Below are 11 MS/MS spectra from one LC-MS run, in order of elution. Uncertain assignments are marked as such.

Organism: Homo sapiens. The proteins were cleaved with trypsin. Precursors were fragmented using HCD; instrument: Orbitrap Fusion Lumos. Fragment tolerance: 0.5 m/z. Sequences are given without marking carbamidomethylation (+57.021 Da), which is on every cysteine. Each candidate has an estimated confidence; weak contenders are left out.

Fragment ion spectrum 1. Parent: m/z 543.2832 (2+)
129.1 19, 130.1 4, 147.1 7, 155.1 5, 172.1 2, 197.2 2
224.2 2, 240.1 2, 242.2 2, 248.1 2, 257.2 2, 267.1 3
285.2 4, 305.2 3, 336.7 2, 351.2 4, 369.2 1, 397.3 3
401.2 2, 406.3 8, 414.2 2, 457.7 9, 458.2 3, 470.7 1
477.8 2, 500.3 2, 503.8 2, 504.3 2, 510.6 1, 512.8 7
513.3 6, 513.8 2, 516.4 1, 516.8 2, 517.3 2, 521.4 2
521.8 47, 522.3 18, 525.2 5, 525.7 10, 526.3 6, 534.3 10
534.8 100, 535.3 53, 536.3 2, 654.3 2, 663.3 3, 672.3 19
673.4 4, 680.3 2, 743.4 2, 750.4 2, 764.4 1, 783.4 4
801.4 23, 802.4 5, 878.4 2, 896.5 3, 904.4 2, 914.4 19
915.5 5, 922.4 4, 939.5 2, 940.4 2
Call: [Carbamyl]-KIEHETGTK 75%; else K[Carbamyl]IEHETGTK 10%
From protein: Insulin-like growth factor 2 mRNA-binding protein 2 (IGF2BP2, Q9Y6M1)
Residues: 299-307
Taxon: Homo sapiens
Observed mass: 1084.552 Da
Peak identities, taking the likeliest candidate: y1-H2O (129.1), y1 (147.1), b1 (172.1), y2 (248.1), b2-H2O (267.1), b2 (285.2), y3 (305.2), b3-NH3 (397.3), y4 (406.3), b3 (414.2), y8^2 (457.7), y5-H2O (517.3), precursor-H2O^2 (534.3), y5 (535.3), y5 isotope (536.3), b5-NH3 (663.3), y6 (672.3), y6 isotope (673.4), y7-H2O (783.4), y7 (801.4), y7 isotope (802.4), y8-H2O (896.5), y8 (914.4), y8 isotope (915.5), b8-NH3 (922.4), b8 (939.5)

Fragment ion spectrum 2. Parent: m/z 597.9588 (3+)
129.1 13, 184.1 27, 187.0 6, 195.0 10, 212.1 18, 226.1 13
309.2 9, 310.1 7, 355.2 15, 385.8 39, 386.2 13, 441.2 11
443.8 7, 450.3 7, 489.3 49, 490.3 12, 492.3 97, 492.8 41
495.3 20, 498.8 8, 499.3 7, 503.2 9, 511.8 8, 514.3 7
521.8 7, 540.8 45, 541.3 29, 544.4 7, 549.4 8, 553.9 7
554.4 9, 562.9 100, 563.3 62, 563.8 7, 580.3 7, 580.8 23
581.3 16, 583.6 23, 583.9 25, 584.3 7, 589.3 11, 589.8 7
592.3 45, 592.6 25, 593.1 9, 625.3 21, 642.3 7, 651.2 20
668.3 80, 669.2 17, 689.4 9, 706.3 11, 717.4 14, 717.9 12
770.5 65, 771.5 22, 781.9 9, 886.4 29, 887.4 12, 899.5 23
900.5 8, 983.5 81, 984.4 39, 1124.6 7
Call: [Carbamyl]-GEEGHDPKEPEQLRK 70%; else something else 30%
Observed mass: 1790.855 Da
Peak identities: y1-H2O (129.1), b2-H2O (212.1), y6^2 (385.8), y7^2 (450.3), b9^2 (511.8), y8^2 (514.3), y13^3 (521.8), y4 (544.4), y9-H2O^2 (553.9), y9^2 (562.9), precursor-H2O^3 (592.3), b6 (668.3), b6 isotope (669.2), y12^2 (717.4), y6 (770.5), y6 isotope (771.5), y13^2 (781.9), y7 (899.5), y7 isotope (900.5), y9 (1124.6)

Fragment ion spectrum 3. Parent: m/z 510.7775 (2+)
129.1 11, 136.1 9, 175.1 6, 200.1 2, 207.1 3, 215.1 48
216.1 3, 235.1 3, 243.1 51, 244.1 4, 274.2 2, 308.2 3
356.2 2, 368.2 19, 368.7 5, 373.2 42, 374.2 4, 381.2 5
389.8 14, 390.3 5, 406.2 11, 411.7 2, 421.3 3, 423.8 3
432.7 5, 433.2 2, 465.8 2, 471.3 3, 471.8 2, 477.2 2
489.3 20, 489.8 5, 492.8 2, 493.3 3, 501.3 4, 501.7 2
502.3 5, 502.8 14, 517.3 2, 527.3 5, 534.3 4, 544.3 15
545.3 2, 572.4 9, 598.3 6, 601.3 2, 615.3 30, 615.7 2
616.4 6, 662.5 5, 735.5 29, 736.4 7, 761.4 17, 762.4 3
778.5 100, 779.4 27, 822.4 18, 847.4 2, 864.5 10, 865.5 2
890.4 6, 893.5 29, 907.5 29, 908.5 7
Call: IEYAK[Carbamyl]PTR 90%
Theoretical neutral mass: 1019.5400 Da
From protein: Heterogeneous nuclear ribonucleoprotein L (HNRNPL, P14866)
Residues: 265-272
Taxon: Homo sapiens
Observed mass: 1019.540 Da
Stretches of unproven order: P6-T7
Peak identities: Imm-Y (136.1), y1 (175.1), a2 (215.1), b2 (243.1), y5^2 (308.2), y3-NH3 (356.2), y3 (373.2), y3 isotope (374.2), y6^2 (389.8), b3 (406.2), b4 (477.2), y4-NH3 (527.3), y4 (544.3), y4 isotope (545.3), y5-NH3 (598.3), y5 (615.3), y6-NH3 (761.4), y6-NH3 isotope (762.4), y6 (778.5), y6 isotope (779.4), y7-NH3 (890.4), y7 (907.5), y7 isotope (908.5)

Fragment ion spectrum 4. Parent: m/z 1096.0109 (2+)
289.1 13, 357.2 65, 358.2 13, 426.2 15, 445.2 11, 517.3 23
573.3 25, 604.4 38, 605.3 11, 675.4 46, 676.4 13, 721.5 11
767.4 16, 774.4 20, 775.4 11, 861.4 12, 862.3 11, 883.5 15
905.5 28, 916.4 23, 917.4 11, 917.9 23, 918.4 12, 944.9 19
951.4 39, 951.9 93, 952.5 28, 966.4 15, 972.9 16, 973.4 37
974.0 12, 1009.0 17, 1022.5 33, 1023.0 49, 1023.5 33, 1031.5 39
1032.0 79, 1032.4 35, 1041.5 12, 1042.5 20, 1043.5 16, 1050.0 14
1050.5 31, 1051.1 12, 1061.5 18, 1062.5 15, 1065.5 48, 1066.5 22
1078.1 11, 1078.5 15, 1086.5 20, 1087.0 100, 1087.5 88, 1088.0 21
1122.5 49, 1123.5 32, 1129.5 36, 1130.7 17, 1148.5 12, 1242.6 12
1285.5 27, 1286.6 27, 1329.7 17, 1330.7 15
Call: KCHFCQSISHMVASCPLK with an M+1 precursor 99%
Theoretical neutral mass: 2189.0002 Da
From protein: Protein lin-28 homolog A (LIN28A, Q9H9Z2)
Residues: 160-177
Taxon: Homo sapiens
Observed mass: 2190.007 Da (M+1 peak)
Stretches of unproven order: C5-Q6, P16-K18
Peak identities: b2 (289.1), y3 (357.2), y3 isotope (358.2), b3 (426.2), y4 (517.3), b4 (573.3), y5 (604.4), y5 isotope (605.3), y6 (675.4), y6 isotope (676.4), y7 (774.4), y7 isotope (775.4), b6 (861.4), y8 (905.5), y16^2 (951.4), b17^2 or y17-H2O^2 (1022.5), y17^2 (1031.5), y9 (1042.5), b8 (1061.5), b8 isotope (1062.5), precursor-H2O^2 (1086.5), y10 (1129.5), y10 isotope (1130.7), b9 (1148.5), y11 (1242.6), b10 (1285.5), b10 isotope (1286.6), y12 (1329.7), y12 isotope (1330.7)

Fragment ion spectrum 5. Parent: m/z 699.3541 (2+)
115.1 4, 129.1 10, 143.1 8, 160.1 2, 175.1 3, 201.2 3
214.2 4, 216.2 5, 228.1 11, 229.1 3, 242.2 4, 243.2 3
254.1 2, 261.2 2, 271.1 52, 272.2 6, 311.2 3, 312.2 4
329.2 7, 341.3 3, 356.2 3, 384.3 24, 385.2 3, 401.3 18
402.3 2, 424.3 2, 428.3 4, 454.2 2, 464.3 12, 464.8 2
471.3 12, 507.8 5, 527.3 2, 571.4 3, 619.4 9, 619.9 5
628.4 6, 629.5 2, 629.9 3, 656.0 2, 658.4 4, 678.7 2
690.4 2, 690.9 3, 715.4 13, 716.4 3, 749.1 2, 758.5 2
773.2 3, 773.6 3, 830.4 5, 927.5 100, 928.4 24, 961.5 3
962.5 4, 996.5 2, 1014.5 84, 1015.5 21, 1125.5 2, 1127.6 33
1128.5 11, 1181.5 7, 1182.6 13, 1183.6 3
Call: [Carbamyl]-VQISPDSGGLPER 85%; else something else 15%
Theoretical neutral mass: 1396.6947 Da
From protein: Far upstream element-binding protein 2 (KHSRP, Q92945)
Residues: 178-190
Taxon: Homo sapiens
Observed mass: 1396.694 Da
Stretches of unproven order: S7-G8, G9-L10, P11-E12
Peak identities: a1 (115.1), b1 (143.1), y1 (175.1), b2-NH3 (254.1), b2 (271.1), a3 (356.2), b3 (384.3), b3 isotope (385.2), y3 (401.3), y3 isotope (402.3), b4-NH3 (454.2), y9^2 (464.3), b4 (471.3), y10^2 (507.8), y5 (571.4), y12-H2O^2 (619.4), precursor-H2O^2 (690.4), y7 (715.4), y7 isotope (716.4), y8 (830.4), y9 (927.5), y9 isotope (928.4), y10-H2O (996.5), y10 (1014.5), y10 isotope (1015.5), y11 (1127.6), y11 isotope (1128.5)

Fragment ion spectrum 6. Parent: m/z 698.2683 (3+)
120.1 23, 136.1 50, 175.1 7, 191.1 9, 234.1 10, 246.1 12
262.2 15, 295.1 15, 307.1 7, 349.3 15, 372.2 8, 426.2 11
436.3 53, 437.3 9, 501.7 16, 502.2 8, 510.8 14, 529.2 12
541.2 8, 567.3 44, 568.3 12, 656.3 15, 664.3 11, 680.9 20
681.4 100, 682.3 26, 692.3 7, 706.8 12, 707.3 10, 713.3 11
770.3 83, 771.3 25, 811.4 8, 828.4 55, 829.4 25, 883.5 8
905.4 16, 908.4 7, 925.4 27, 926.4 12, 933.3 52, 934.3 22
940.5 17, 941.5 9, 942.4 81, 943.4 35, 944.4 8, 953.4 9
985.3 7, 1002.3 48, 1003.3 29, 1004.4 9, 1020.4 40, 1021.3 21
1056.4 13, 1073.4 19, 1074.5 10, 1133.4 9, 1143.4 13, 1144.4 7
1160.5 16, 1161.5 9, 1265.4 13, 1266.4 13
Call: [Carbamyl]-GGHMDDGGYSMNFNMSSSR 40%; else something else 60%
Observed mass: 2091.783 Da
Peak identities: Imm-F (120.1), Imm-Y (136.1), y1 (175.1), y2 (262.2), b3 (295.1), y3 (349.3), b4 (426.2), y4 (436.3), y4 isotope (437.3), b10-H2O^2 (501.7), b10^2 (510.8), b5 (541.2), y5 (567.3), y5 isotope (568.3), b6 (656.3), y6-NH3 (664.3), y6 (681.4), y6 isotope (682.3), precursor-H2O^3 (692.3), b13^2 (706.8), b7 (713.3), b8 (770.3), b8 isotope (771.3), y7-NH3 (811.4), y7 (828.4), y8-NH3 (925.4), y8-NH3 isotope (926.4), b9 (933.3), b9 isotope (934.3), y8 (942.4), y8 isotope (943.4), b10-H2O (1002.3), b10-H2O isotope (1003.3), b10 (1020.4), b10 isotope (1021.3), y9-NH3 (1056.4), y9 (1073.4), y9 isotope (1074.5), b11-H2O (1133.4), y10 (1160.5), y10 isotope (1161.5), b12 (1265.4), b12 isotope (1266.4)

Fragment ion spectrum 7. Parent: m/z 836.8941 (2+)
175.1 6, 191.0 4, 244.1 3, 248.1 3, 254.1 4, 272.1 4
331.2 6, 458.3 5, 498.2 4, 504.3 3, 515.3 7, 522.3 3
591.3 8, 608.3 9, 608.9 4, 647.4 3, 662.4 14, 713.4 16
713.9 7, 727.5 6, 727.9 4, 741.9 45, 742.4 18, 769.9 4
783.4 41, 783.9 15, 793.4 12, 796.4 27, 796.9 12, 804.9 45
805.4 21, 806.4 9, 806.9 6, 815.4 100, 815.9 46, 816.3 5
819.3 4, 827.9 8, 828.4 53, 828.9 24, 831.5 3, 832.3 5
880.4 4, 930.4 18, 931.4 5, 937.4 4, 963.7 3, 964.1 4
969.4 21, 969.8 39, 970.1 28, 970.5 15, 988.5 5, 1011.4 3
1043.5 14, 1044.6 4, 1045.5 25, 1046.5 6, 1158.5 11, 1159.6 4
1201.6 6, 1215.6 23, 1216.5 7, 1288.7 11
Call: [Carbamyl]-M[Oxidation]GPLGLDHMASSIER 90%
Theoretical neutral mass: 1671.7709 Da
From protein: Heterogeneous nuclear ribonucleoprotein M (HNRNPM, P52272)
Residues: 457-471
Taxon: Homo sapiens
Observed mass: 1671.774 Da
Stretches of unproven order: P3-L4, S12-E14
Peak identities: y1 (175.1), b1 (191.0), b2 (248.1), b4 (458.3), b5-NH3 (498.2), y4 (504.3), b5 (515.3), y5 (591.3), y11^2 (608.3), y6 (662.4), y13^2 (713.4), y14^2 (741.9), y7 (793.4), precursor-H2O^2 (828.4), b8 (880.4), y8 (930.4), y8 isotope (931.4), b9 (1011.4), y9 (1045.5), y9 isotope (1046.5), y10 (1158.5), y10 isotope (1159.6), y11 (1215.6), y11 isotope (1216.5)

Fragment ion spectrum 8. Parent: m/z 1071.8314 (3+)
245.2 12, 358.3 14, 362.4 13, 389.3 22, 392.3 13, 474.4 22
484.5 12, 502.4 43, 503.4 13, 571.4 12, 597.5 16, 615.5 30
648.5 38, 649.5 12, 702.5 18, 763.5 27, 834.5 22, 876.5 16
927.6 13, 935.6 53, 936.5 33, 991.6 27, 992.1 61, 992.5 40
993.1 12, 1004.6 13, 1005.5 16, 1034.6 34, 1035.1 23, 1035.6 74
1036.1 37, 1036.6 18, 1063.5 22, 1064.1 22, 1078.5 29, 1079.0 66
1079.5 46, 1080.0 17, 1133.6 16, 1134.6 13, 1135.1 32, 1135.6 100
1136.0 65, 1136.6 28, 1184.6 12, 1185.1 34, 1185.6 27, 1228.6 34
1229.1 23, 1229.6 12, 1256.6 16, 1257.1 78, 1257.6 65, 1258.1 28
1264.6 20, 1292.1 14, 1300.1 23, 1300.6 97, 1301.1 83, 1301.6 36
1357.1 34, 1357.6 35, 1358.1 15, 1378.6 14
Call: GSDELLSGSVLSSPNSNMSSMVVTAN[Deamidated]GNDSKK 90%; else GSDELLSGSVLSSPNSNMSSMVVTANGN[Deamidated]DSKK 5%
Theoretical neutral mass: 3212.4813 Da
From protein: Polypyrimidine tract-binding protein 2 (PTBP2, Q9UKA9)
Residues: 15-46
Taxon: Homo sapiens
Observed mass: 3212.472 Da
Stretches of unproven order: G1-E4, G8-S9, P14-S20, G27-D29, S30-K32
Peak identities, taking the likeliest candidate: y3 (362.4), b4 (389.3), a5 (474.4), b5 (502.4), b5 isotope (503.4), b6-H2O (597.5), b6 (615.5), y6 (648.5), y6 isotope (649.5), b7 (702.5), y7 (763.5), y8 (834.5), b10-H2O (927.6), y9 (935.6), y9 isotope (936.5), y19^2 (991.6), y10 (1034.6), y20^2 (1035.1), y21^2 (1078.5), y11 (1133.6), y11 isotope (1134.6), y22^2 (1135.1), y23^2 (1184.6), y25^2 (1256.6), y12 (1264.6), y26^2 (1300.1), y27^2 (1357.1)

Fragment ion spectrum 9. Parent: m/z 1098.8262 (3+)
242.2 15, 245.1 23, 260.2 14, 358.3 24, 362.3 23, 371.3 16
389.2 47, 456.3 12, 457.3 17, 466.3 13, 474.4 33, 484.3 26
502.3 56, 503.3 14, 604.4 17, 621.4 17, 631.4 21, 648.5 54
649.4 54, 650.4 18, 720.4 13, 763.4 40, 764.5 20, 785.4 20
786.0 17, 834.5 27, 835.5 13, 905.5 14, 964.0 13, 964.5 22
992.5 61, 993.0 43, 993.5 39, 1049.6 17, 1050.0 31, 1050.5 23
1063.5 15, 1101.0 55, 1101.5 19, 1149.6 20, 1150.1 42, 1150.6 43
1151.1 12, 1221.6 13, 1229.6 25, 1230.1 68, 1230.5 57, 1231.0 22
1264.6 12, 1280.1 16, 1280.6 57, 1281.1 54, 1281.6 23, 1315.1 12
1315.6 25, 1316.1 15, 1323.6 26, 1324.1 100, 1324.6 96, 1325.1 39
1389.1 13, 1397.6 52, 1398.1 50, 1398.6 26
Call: GSDELFSTCVTNGPFIMSSNSASAAN[Deamidated]GNDSKK 95%
Theoretical neutral mass: 3293.4453 Da
From protein: Polypyrimidine tract-binding protein 1 (PTBP1, P26599)
Residues: 15-46
Taxon: Homo sapiens
Observed mass: 3293.457 Da
Stretches of unproven order: G1-D3, V10-T11, N12-I16, M17-S19, G27-D29, S30-K32
Peak identities: b3-H2O (242.2), b3 (260.2), y3 (362.3), b4-H2O (371.3), b4 (389.2), a5 (474.4), b5-H2O (484.3), b5 (502.3), b5 isotope (503.3), a6 (621.4), b6-H2O or y6-NH3 (631.4), y6 (648.5), b6 (649.4), b6 isotope (650.4), y7 (763.4), y7 isotope (764.5), y16^2 (785.4), y8 (834.5), y8 isotope (835.5), y9 (905.5), y10 (992.5), y21^2 (1049.6), y11 (1063.5), y23^2 (1149.6), y12 (1150.6), y24^2 (1229.6), y13 (1264.6), y25^2 (1280.6), y26^2 (1323.6)

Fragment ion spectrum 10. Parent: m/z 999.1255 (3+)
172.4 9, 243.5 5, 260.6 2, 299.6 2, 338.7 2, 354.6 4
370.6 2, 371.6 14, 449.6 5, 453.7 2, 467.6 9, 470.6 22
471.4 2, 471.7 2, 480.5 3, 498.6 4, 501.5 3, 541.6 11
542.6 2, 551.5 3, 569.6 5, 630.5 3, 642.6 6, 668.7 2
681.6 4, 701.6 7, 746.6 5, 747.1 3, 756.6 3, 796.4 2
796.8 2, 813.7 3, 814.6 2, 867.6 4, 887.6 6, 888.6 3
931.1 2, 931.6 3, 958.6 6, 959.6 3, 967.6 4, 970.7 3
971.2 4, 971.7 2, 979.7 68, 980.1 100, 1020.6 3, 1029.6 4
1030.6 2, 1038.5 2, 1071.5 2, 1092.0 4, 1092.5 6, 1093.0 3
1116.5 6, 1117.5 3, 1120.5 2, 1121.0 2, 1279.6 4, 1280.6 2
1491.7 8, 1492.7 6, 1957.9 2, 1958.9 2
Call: [Carbamyl]-QAQVATGGGPGAPPGSQPDYSAAWAEYYR 90%
Theoretical neutral mass: 2994.3533 Da
From protein: Far upstream element-binding protein 2 (KHSRP, Q92945)
Residues: 655-683
Taxon: Homo sapiens
Observed mass: 2994.355 Da
Stretches of unproven order: P10-G11, P14-Q17, P18-S21, Y27-R29
Peak identities: b1 (172.4), b2 (243.5), b3 (371.6), b4 (470.6), b4 isotope (471.4), y3 (501.5), b5 (541.6), b5 isotope (542.6), y4 (630.5), b6 (642.6), b7-H2O (681.6), y5 (701.6), y12^2 (746.6), b8 (756.6), b9 (813.7), b9 isotope (814.6), y6 (887.6), y6 isotope (888.6), y16^2 (931.1), y7 (958.6), y7 isotope (959.6), b11 (967.6), y17-H2O^2 (970.7), y17^2 (979.7), y8 (1029.6), y8 isotope (1030.6), y12 (1491.7), y12 isotope (1492.7)

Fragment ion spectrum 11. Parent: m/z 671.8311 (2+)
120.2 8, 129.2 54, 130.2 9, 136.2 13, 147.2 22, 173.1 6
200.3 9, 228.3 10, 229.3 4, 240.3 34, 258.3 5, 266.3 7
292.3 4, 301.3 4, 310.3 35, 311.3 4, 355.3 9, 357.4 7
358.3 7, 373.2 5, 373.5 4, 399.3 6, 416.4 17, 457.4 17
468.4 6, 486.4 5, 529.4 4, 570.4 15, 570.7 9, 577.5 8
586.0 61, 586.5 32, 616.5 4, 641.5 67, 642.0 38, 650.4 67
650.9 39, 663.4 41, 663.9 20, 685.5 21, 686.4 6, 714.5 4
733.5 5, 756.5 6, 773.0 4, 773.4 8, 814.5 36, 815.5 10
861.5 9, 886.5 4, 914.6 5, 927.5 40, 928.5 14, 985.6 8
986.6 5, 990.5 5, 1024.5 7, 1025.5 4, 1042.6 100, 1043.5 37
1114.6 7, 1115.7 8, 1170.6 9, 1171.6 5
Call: [Carbamyl]-EKDLEDLFYK 85%; else something else 15%
Theoretical neutral mass: 1341.6452 Da
From protein: Serine/arginine-rich splicing factor 9 (SRSF9, Q13242)
Residues: 27-36
Taxon: Homo sapiens
Observed mass: 1341.648 Da
Stretches of unproven order: none
Peak identities: Imm-F (120.2), y1-H2O (129.2), Imm-Y (136.2), y1 (147.2), b1 (173.1), y2-H2O (292.3), b2 (301.3), y2 (310.3), b3-NH3 (399.3), b3 (416.4), y3 (457.4), b4 (529.4), y4 (570.4), y9^2 (586.0), y5 (685.5), y5 isotope (686.4), b6-NH3 (756.5), b6 (773.4), y6 (814.5), y6 isotope (815.5), b7 (886.5), y7 (927.5), y7 isotope (928.5), y8-H2O (1024.5), y8 (1042.6), y8 isotope (1043.5), y9 (1170.6), y9 isotope (1171.6)